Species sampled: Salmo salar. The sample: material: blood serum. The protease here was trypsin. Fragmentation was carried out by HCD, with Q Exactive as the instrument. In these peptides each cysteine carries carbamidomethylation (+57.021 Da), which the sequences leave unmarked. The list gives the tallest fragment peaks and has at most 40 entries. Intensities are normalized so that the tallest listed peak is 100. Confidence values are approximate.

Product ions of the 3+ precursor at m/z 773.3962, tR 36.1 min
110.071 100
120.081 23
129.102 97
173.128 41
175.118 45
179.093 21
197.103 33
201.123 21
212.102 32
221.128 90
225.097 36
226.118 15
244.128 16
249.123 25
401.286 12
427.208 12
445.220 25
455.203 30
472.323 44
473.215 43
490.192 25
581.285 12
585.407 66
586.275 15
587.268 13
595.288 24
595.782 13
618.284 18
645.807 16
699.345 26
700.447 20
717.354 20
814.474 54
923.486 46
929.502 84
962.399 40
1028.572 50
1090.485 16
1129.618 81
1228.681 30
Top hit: TFSHPNYDKVTVDNDIALLR
Estimated confidence: 99%
Lower-ranked matches: none in contention
Modified residues: none | Monoisotopic mass: 2317.1703 Da | Share of listed intensity explained: 84% | Backbone bonds with an ion: 12 of 19 | Taxon: Salmo salar | Precursor neutral mass: 2317.167 Da
What each peak is: 110.071 immonium H, 120.081 immonium F, 173.128 VT-CO internal, 175.118 y1, 197.103 SH-CO internal, 201.123 VT internal, 212.102 PN internal, 221.128 a2, 225.097 SH internal, 244.128 DK internal, 249.123 b2, 401.286 y3, 445.220 a4, 455.203 b4-H2O, 472.323 y4, 473.215 b4, 490.192 PNYD internal, 585.407 y5, 586.275 b10-H2O++, 595.288 b10++, 618.284 PNYDK internal, 645.807 b11++, 717.354 PNYDKV internal, 814.474 y7, 923.486 y16++, 929.502 y8, 962.399 b8, 1028.572 y9, 1090.485 b9, 1129.618 y10, 1228.681 y11